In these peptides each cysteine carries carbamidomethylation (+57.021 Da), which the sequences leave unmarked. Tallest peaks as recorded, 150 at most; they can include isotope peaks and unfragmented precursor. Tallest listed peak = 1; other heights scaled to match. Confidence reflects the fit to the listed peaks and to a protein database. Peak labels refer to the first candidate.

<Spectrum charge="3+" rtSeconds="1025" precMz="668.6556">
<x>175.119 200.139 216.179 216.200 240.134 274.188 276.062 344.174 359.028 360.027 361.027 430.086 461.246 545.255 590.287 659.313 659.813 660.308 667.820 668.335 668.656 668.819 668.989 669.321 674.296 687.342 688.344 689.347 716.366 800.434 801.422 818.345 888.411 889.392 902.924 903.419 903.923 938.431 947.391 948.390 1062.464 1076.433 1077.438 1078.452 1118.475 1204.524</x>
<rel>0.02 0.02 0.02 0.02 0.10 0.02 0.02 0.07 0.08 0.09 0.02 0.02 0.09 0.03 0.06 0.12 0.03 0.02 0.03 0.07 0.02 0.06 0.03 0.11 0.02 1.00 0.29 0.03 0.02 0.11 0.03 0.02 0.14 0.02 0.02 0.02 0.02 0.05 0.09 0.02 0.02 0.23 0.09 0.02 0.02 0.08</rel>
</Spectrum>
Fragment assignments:
y(1): 175.119
y(4): 461.246
y(5): 590.287
y(6): 687.342
y(6)++: 344.174
y(7): 800.434
y(16)++: 902.924
y(17)++: 938.431
b(2): 200.139
b(5): 545.255
b(6): 674.296
b(8): 818.345
b(9): 947.391
b(10): 1076.433
b(11): 1204.524
b(12)++: 659.313
p+++: 668.656
b(12)++ 13C: 659.813
p+++ 13C: 668.989
y(6) 13C: 688.344
y(6) 13C2: 689.347
y(16)++ 13C: 903.419
y(16)++ 13C2: 903.923
b(9) 13C: 948.390
b(10) 13C: 1077.438
Call: KATEDEGSEQ(deam)KIPEATNR
Match confidence: 0.98
Lower-ranked matches: none
PTMs: deamidation on Q10
Mass error: +0.3 ppm
Share of listed intensity explained: 73%
Cleavages seen: 12 of 17
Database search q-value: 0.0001
Protein: Antithrombin-III (SERPINC1, P01008)
Protein positions: 61-78
Protein's organism: Homo sapiens
Order taken from the database: T3-D5, G7-S8, A15-N17

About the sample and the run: The origin of the sample is Homo sapiens. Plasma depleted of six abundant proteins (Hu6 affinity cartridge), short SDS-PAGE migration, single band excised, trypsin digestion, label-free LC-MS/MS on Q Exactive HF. The sample: material: depleted plasma; time: baseline; treatment: none (pre-treatment); clinical group: axial spondyloarthritis, responder. Digestion of the proteins employed trypsin. The experiment used Q Exactive HF as its mass spectrometer.